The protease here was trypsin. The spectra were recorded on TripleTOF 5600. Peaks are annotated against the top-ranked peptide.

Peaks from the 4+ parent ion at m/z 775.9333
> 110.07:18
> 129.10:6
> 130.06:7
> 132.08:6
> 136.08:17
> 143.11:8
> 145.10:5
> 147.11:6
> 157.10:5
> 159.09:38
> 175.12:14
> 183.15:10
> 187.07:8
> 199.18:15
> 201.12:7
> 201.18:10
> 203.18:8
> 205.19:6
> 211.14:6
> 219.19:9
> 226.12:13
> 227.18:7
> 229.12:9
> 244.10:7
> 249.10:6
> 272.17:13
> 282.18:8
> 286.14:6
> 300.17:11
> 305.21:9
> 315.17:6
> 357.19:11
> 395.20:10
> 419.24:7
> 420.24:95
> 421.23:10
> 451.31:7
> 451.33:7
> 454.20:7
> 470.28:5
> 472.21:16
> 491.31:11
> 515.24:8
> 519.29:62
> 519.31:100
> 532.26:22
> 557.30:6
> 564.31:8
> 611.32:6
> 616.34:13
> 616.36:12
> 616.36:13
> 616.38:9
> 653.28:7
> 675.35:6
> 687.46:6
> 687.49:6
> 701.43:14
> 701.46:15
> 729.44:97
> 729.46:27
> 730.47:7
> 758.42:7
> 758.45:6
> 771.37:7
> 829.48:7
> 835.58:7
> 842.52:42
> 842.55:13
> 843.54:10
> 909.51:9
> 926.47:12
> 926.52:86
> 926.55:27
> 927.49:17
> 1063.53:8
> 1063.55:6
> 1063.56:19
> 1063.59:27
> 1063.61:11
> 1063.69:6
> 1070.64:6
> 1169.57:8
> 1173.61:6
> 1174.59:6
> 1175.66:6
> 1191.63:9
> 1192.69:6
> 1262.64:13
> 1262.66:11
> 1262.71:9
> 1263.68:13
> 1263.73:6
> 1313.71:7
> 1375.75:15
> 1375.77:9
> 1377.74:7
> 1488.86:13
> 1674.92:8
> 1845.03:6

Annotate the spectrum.
* 110.07 = imm(H)
* 136.08 = imm(Y)
* 159.09 = imm(W)
* 175.12 = y1
* 183.15 = internal PI-CO
* 187.07 = internal DA
* 199.18 = internal II-CO
* 201.12 = internal ID-CO
* 211.14 = internal PI
* 227.18 = internal II
* 229.12 = internal ID
* 272.17 = internal LW-CO
* 286.14 = internal DGL
* 300.17 = internal LW
* 305.21 = cleaved tag
* 357.19 = internal GLW
* 395.20 = y3
* 419.24 = internal HPAL
* 420.24 = b1
* 470.28 = internal GLWL
* 491.31 = a2
* 515.24 = y4-NH3
* 519.31 = b2
* 532.26 = y4
* 616.36 = b3
* 729.44 = b4
* 758.42 = y6
* 829.48 = y7
* 842.52 = b5
* 909.51 = y8-NH3
* 926.52 = y8
* 1063.59 = y9
* 1070.64 = b7
* 1174.59 = y10-NH3
* 1191.63 = y10
* 1262.66 = y11
* 1313.71 = b10
* 1375.77 = y12
* 1488.86 = y13
* 1674.92 = y14
* 1845.03 = y16

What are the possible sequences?
  (+304.21)-DVPIIIDADGLWLIAQHPALIHGYR [99%]